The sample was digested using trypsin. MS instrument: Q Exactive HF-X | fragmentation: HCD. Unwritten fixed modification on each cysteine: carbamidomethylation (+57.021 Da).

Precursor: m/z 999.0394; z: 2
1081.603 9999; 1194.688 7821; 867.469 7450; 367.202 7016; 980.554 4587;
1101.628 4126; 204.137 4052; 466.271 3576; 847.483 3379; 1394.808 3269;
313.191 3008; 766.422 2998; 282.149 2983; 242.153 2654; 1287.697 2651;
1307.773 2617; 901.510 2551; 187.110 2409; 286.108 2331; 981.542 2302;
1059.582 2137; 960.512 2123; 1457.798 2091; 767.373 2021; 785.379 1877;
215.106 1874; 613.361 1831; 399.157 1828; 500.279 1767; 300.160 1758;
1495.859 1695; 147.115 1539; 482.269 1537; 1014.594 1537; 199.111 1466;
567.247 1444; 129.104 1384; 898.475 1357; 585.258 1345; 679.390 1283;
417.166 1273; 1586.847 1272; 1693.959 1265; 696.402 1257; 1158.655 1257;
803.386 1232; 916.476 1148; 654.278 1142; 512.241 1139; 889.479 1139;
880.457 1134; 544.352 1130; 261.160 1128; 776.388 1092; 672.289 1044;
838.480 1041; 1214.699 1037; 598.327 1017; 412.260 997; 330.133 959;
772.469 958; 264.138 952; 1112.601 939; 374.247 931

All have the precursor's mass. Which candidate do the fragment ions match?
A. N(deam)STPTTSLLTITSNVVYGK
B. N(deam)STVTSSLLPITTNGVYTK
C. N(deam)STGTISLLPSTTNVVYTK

(A)
Matched b and y ions: 17 for A, 4 for B and 4 for C.

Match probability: 0.99
Labelled peaks:
147.115 y1
204.137 y2
367.202 y3
466.271 y4
679.390 y6
766.422 y7
867.469 y8
980.554 y9
1081.603 y10
1194.688 y11
1307.773 y12
1394.808 y13
1495.859 y14
1693.959 y16
847.483 y16^2
803.386 b8
916.476 b9
129.104 y1-H2O
187.110 y2-NH3
482.269 y9-NH3^2
838.480 y16-H2O^2
286.108 b3-H2O
585.258 b6-H2O
672.289 b7-H2O
785.379 b8-H2O
1112.601 b11-H2O
199.111 internal TP
282.149 internal TPT-H2O
300.160 internal TPT
313.191 internal NVV
500.279 internal PTTSL
613.361 internal PTTSLL